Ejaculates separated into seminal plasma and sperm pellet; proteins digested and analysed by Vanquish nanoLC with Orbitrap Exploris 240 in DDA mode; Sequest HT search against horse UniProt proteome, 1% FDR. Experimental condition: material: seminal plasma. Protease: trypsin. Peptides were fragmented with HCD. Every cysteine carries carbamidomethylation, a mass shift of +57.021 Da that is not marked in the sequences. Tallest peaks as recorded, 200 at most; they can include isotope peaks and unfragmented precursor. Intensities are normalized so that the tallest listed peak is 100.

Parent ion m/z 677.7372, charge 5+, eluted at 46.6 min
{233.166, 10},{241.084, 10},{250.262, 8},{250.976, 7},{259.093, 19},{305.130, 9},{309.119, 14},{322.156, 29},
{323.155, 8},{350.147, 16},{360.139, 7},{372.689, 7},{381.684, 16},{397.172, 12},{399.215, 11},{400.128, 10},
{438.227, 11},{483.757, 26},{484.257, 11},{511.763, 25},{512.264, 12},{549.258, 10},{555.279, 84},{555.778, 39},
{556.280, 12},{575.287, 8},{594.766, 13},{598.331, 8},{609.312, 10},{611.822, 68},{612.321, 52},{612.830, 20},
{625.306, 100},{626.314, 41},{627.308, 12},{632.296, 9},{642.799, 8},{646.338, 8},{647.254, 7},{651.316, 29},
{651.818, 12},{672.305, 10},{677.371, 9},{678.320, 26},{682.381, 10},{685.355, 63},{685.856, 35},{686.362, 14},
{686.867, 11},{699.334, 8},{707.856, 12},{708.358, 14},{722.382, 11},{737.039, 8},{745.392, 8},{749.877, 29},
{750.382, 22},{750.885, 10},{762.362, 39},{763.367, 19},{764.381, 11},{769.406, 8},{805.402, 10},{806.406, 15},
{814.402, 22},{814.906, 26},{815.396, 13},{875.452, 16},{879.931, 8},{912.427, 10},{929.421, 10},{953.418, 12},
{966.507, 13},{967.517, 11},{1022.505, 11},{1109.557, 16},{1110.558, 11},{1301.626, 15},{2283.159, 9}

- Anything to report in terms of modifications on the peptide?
  The answer is no.

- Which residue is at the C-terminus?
  Arginine, R.

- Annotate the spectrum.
  y3 399.215, y5 625.306, y6 762.362, y6²⁺ 381.684, y7 875.452, y7²⁺ 438.227, y8 1022.505, y8²⁺ 511.763, y9 1109.557, y9²⁺ 555.279, y10²⁺ 611.822, y11²⁺ 685.355, y12²⁺ 749.877, y13²⁺ 814.402, b2 350.147, b10²⁺ 594.766, b11 1301.626, b11²⁺ 651.316, b12²⁺ 707.856, b13²⁺ 764.381, b14²⁺ 814.906, y13-H2O²⁺ 805.402, b5-NH3 647.254, b11-NH3²⁺ 642.799, b12-NH3²⁺ 699.334, b14-NH3²⁺ 806.406, a2 322.156, int(EE-H2O) 241.084, int(EE) 259.093, int(TEE) 360.139, int(PPSD) 397.172, y8²⁺ 13C 512.264, y9²⁺ 13C 555.778, y9²⁺ 13C2 556.280, y10²⁺ 13C 612.321, y5 13C 626.314, b11²⁺ 13C 651.818, y11²⁺ 13C 685.856, y11²⁺ 13C2 686.362, y11²⁺ 13C3 686.867, b12²⁺ 13C 708.358, y12²⁺ 13C 750.382, y12²⁺ 13C2 750.885, y6 13C 763.367, y9 13C 1110.558

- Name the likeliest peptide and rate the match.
  WYQADKPPSDLLLTEEEFLSFLHPEHSR (confident, 99%)